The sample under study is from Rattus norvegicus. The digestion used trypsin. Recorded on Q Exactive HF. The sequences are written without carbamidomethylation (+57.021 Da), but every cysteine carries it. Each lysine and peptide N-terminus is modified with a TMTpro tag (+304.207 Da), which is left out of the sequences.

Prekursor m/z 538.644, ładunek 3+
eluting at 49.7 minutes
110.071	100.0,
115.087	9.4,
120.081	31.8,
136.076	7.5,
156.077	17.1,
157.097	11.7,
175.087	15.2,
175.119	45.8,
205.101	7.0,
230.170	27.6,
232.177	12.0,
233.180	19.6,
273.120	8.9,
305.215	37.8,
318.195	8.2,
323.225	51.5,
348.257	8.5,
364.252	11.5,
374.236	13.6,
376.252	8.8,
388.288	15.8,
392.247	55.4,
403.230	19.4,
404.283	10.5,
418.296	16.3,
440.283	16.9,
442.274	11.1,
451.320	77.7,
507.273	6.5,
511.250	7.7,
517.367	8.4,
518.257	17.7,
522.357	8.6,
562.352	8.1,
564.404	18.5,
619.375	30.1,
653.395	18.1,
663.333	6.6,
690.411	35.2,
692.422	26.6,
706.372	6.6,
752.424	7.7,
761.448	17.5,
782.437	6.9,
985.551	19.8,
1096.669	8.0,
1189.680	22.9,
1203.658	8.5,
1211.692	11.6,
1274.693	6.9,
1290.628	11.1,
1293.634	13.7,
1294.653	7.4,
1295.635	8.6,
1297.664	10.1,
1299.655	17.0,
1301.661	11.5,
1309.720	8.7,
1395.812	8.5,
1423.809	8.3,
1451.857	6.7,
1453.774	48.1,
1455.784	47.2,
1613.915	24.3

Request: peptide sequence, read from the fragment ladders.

With a charge of 3+, the precursor at m/z 538.644 amounts to 1612.910 Da as a neutral molecule.

y series, read from the C-terminus, starting from water plus a proton (19.018):
y1 451.320: +432.302 = K(+304.21)
y? 653.395: +202.075 = a mass that would fit A + M, or D + S
y? 782.437: +129.042 = E
Subtract the last y ion from the whole peptide (MH+): 831.48 = a stretch that the mass alone does not identify

b-ion ladder, read starting at the N-terminus, from a single proton (1.007):
b1 404.283: +403.276 = V with the terminal +304.21
b3 562.352: +158.069 = a mass that would fit A + S, or G + T
b4 619.375: +57.023 = G
b5 690.411: +71.036 = A
b6 761.448: +71.037 = A

Given the precursor mass, the b ion at 761.448 and the y ion at 782.437 break bonds that are 71.04 apart: A

Partial sequence: V[gap 158.069]GAAAE[gap 202.075]K.

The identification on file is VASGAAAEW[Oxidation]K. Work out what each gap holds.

- AS: calculated 158.069, observed 158.069
- W[Oxidation]: calculated 202.074, observed 202.075
Peptide mass: 1612.907 Da (calculated).

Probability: 90%
Peak labels: tag ion = 305.215, b1 = 404.283, y1 = 451.320, b3 = 562.352, b4 = 619.375, y2 = 653.395, b5 = 690.411, b6 = 761.448, y3 = 782.437, p = 1613.915